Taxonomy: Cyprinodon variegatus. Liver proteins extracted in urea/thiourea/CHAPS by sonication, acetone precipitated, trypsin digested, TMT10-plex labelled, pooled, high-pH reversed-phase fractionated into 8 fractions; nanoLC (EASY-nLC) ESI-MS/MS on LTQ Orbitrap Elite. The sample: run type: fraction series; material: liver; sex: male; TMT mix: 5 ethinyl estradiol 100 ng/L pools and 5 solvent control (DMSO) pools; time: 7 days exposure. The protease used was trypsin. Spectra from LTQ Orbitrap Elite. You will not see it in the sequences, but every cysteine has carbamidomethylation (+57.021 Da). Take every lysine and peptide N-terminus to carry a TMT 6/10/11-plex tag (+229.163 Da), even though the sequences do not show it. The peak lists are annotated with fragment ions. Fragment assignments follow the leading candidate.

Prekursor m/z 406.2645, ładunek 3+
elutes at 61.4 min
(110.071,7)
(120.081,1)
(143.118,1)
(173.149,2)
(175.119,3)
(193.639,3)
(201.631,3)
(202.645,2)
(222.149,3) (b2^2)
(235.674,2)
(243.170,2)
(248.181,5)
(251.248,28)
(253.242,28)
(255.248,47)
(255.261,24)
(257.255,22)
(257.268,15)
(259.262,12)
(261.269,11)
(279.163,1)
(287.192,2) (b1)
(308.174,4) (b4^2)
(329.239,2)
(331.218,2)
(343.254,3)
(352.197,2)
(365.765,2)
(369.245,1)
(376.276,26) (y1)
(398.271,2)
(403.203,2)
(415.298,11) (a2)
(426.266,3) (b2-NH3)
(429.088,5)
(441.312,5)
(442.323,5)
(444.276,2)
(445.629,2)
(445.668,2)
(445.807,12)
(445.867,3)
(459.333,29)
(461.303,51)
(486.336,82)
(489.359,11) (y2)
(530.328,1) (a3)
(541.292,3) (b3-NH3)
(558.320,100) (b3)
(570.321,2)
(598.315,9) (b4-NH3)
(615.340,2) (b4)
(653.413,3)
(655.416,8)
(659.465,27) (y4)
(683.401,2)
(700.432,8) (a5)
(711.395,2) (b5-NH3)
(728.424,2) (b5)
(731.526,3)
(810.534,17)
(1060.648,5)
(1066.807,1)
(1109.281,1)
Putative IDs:
- GRDGLIK - very strong
Molecular formula: C48[13C]8H99N13[15N]2O14; Theoretical neutral mass: 1215.7705 Da; Mass error: +1.0 ppm; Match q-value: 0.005; From protein: Probable imidazolonepropionase (A0A3Q2FY18); Residues: 45-51; Protein's organism: Cyprinodon variegatus; Peptide ends: one end was not made by the enzyme; Order not shown by the fragments: none